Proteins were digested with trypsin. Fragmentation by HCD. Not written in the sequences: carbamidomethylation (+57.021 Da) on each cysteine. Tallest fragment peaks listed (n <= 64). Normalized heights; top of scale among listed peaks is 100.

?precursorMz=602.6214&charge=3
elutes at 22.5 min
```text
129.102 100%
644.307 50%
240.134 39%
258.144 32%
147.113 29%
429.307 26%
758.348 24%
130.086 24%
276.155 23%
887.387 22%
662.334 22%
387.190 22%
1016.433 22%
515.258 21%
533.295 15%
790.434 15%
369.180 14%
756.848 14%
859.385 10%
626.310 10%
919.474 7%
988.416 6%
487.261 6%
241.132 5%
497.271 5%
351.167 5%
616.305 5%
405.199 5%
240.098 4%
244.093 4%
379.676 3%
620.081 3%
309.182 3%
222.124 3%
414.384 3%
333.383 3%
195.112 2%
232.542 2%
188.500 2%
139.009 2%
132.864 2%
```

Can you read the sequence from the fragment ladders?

The precursor, m/z 602.6214 with charge state 3+, has neutral mass 1804.842 Da.

The y series goes from the C-terminus, and its starting value is water plus a proton (19.018):
y1 147.113: +128.095 = K
y2 276.155: +129.042 = E
y3 405.199: +129.044 = E
y4 533.295: +128.096 = K
y5 662.334: +129.039 = E
y6 790.434: +128.100 = K
y7 919.474: +129.040 = E
Step from the last y ion to MH+: 886.38 = an open gap

b-ion series, N-terminus onward, starting at 1.007 (a proton):
b? 515.258: +514.251 = an open gap
b? 644.307: +129.049 = E
b? 758.348: +114.041 = N
b? 887.387: +129.039 = E
b? 1016.433: +129.046 = E

Sequence with mass gaps: [gap 514.251]ENEEKEKEEK.

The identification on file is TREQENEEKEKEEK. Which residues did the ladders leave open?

514.251: TREQ, 514.250 by calculation
Whole peptide: calculated 1804.844 Da, measured 1804.842.

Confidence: confident
Identified fragments:
129.10 → y1-H2O
644.31 → b5
258.14 → y2-H2O
147.11 → y1
758.35 → b6
130.09 → y1-NH3
276.16 → y2
887.39 → b7
662.33 → y5
387.19 → y3-H2O
1016.43 → b8
515.26 → b4
533.30 → y4
790.43 → y6
756.85 → b12-H2O²⁺
919.47 → y7
487.26 → a4
241.13 → b2-NH3
616.31 → a5
405.20 → y3
244.09 → int. EN
379.68 → b6²⁺